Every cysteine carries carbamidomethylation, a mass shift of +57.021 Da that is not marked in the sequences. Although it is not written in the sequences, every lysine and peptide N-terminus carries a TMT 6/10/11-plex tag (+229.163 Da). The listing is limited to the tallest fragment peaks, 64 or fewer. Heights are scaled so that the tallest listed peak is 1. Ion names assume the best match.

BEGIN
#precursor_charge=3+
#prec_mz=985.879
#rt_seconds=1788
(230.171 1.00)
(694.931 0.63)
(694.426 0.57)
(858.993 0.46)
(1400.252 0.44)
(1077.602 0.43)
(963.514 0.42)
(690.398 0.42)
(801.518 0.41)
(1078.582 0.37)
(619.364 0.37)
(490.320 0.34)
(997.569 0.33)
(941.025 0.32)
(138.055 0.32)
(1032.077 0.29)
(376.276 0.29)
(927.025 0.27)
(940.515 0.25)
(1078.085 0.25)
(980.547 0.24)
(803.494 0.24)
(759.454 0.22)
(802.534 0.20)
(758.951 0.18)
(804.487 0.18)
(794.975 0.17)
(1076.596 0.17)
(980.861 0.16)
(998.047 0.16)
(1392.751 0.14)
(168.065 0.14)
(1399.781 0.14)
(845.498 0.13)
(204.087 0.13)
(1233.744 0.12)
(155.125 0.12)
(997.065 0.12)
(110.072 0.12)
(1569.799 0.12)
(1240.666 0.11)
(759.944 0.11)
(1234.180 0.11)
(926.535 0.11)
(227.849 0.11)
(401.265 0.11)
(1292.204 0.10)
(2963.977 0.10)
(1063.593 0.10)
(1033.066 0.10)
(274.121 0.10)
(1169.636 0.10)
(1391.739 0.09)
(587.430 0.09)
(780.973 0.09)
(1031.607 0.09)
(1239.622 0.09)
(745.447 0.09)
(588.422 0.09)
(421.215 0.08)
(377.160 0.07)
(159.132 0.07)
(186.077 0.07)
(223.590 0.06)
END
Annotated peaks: 376.276 y1 | 490.320 y2 | 619.364 y3 | 690.398 y4 | 803.494 y5 | 963.514 y6 | 1076.596 y7 | 587.430 b1 | 801.518 b3 | 401.265 b3^2 | 694.426 b6^2 | 758.951 b7^2 | 858.993 b9^2 | 940.515 b10^2 | 997.065 b11^2 | 230.171 cleaved tag | 694.931 b6^2 M+1 | 759.454 b7^2 M+1 | 941.025 b10^2 M+1
Ranked matches: {"KVDKNDEAEYICIAENK": 0.99}
Mods: only the fixed ones; Elemental formula: C118[13C]16H219N27[15N]4O40S; Backbone bonds with an ion: 12 of 16; Precursor neutral mass: 2954.615 Da; Order not fixed by the main ion series: V2-D3, K4-D6, A8-E9

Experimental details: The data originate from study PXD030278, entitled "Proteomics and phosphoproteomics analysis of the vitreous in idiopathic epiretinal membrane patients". Taxonomy: Homo sapiens. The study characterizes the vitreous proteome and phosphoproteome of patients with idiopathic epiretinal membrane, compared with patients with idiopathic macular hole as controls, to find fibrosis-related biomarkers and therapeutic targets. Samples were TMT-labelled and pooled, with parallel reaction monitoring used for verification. The peptides result from digestion with trypsin. The peptide ions were fragmented by HCD; the mass spectrometer was Orbitrap Exploris 480.